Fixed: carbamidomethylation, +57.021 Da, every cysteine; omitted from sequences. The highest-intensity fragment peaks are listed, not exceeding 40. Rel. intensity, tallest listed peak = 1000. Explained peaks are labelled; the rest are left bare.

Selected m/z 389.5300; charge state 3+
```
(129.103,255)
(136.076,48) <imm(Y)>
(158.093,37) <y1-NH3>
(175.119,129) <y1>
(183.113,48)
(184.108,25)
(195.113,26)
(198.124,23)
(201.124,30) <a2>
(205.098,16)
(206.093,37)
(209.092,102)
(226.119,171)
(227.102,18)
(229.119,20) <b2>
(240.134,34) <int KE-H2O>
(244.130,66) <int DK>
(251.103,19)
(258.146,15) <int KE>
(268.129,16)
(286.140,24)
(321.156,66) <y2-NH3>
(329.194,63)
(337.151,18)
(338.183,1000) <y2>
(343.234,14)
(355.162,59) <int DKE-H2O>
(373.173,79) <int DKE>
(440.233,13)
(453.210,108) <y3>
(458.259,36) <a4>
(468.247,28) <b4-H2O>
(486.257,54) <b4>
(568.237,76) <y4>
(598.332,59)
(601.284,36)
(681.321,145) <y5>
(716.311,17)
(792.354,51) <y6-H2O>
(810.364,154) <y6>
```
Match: LDKELDDYR - 0.99
Mods: none | Monoisotopic mass: 1165.5615 Da | Share of listed intensity explained: 69% | Species: Homo sapiens | Observed mass: 1165.568 Da | Order not shown by the fragments: L1-D2

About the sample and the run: Sampled organism(s): Homo sapiens. Cleaved with trypsin. For these spectra the fragmentation method was HCD.